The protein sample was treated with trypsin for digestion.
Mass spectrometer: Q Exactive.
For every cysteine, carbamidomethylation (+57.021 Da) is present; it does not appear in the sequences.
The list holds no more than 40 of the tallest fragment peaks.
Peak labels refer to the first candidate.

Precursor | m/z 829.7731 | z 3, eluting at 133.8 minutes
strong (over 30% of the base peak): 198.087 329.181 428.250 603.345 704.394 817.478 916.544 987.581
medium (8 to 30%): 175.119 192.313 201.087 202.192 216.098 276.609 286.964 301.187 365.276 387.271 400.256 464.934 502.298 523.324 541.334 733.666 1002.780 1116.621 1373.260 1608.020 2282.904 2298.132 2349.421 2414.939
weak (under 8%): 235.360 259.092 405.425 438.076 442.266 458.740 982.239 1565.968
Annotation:
175.119 → y1
387.271 → y3
502.298 → y4
603.345 → y5
704.394 → y6
817.478 → y7
916.544 → y8
987.581 → y9
1116.621 → y10
216.098 → b3
329.181 → b4
428.250 → b5
541.334 → b6
198.087 → b3-18
523.324 → b6-18
301.187 → a4
400.256 → a5
201.087 → int AE
259.092 → int EE
Peptide: GSALVILAEGAEEMEAVITTDVLR (confident)
Modifications: none
Elemental formula: C107H183N27O38S
Monoisotopic mass: 2486.2938 Da
Share of listed intensity explained: 74%
Cleavages seen: 13 of 23
Measured neutral mass: 2486.297 Da